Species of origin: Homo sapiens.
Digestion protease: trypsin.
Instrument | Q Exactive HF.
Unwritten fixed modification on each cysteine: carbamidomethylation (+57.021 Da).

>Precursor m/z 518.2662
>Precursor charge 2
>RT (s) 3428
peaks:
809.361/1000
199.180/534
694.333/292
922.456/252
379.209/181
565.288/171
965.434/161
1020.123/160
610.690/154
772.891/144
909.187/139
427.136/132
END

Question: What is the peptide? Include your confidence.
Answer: ILDEWFGR (99%)

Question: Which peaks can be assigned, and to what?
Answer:
  199.18 a2
  379.21 y3
  565.29 y4
  694.33 y5
  809.36 y6
  922.46 y7

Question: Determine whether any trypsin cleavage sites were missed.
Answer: No missed cleavages.